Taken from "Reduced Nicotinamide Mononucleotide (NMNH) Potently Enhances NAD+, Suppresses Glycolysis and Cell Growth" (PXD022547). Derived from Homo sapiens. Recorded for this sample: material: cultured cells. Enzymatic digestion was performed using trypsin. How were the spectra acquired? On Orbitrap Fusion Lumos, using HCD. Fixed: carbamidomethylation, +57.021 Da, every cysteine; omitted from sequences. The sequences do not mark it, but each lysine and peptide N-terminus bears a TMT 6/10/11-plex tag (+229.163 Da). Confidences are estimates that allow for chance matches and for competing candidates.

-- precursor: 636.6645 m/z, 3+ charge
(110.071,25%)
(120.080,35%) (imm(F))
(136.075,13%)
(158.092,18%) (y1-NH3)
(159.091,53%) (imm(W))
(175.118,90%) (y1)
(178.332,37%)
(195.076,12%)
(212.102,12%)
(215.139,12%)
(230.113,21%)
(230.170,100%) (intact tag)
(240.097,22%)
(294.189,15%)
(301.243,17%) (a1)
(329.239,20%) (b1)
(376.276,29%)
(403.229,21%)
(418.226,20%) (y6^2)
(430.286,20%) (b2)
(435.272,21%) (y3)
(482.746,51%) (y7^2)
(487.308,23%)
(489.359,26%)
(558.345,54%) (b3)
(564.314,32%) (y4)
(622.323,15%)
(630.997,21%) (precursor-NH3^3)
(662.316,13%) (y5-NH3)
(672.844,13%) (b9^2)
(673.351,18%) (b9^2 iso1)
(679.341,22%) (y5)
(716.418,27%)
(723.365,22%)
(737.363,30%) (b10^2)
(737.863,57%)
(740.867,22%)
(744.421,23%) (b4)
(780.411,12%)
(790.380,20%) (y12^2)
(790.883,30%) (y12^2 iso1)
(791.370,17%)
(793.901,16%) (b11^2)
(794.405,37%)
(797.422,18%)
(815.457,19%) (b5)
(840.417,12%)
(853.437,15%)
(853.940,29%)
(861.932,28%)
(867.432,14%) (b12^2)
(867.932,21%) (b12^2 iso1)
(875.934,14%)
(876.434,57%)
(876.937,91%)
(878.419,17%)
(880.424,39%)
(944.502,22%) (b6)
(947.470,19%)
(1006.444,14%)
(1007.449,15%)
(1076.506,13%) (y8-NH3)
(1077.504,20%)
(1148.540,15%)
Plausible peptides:
1. VTQWAEERDELFR	99%
Modifications: only the fixed ones
Molecular formula: C82[13C]4H131N22[15N]O26
Mass error: -1.2 ppm
Share of listed intensity explained: 48%
Cleavages seen: 12 of 12
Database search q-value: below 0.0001
Protein match: Kinesin-like protein KIF13A (KIF13A, Q9H1H9)
Species: Homo sapiens
Observed mass: 1906.972 Da
Residues whose order the peaks leave open: none